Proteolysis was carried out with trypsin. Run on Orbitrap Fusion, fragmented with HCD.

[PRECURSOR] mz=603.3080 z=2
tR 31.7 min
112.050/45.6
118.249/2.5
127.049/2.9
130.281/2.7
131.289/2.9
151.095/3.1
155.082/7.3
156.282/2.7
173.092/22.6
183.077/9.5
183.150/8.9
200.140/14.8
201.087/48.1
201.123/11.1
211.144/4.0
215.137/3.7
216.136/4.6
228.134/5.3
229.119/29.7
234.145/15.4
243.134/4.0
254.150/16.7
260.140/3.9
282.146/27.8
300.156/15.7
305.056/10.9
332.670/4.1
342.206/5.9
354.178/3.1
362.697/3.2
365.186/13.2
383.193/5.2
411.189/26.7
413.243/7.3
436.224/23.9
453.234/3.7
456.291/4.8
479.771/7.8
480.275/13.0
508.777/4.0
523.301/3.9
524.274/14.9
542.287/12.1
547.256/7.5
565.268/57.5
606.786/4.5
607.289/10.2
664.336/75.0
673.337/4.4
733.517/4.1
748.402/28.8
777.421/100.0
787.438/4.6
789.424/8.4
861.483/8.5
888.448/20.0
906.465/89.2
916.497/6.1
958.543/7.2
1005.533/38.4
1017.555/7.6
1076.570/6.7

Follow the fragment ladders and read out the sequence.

From precursor m/z 603.3080 and charge 2+, the neutral mass comes to 1204.601 Da.

Series: y; read from: C-terminus; start: water plus a proton (19.018):
y2 234.145: +215.127 = a gap that fits K + S (order open)
y3 365.186: +131.041 = M
y4 436.224: +71.038 = A
y5 565.268: +129.044 = possibly E
y6 664.336: +99.068 = V
y7 777.421: +113.085 = L/I
y8 906.465: +129.044 = E
y9 1005.533: +99.068 = V
y10 1076.570: +71.037 = A
Last y -> MH+ (whole peptide): 129.04 = E

b ladder, read from the N-terminal end, beginning with a proton (1.007):
b2 201.087: +200.080 = a gap that fits A + E (order open)
b3 300.156: +99.069 = V
b5 542.287: +242.131 = a gap that fits E + L/I, or K + N (order open)

Result: EAVELV<gap 129.044>AM<gap 215.127>, incomplete where a mass is shown. Leu and Ile weigh the same, so both are written L.

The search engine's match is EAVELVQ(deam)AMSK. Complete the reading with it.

Q(deam) accounts for the 129.044 gap (calc. 129.043).
SK accounts for the 215.127 gap (calc. 215.127).
The peptide's calculated mass is 1204.601 Da.

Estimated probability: 99%
Labelled peaks:
173.092  a2
183.077  b2-H2O
201.087  b2
201.123  VE-CO internal
216.136  y2-H2O
229.119  VE internal
234.145  y2
243.134  EL internal
282.146  b3-H2O
300.156  b3
332.670  y6²⁺
342.206  VEL internal
365.186  y3
411.189  b4-H2O
413.243  AVEL internal
436.224  y4
524.274  b5-H2O
542.287  b5
547.256  y5-H2O
565.268  y5
664.336  y6
777.421  y7
888.448  y8-H2O
906.465  y8
1005.533  y9
1076.570  y10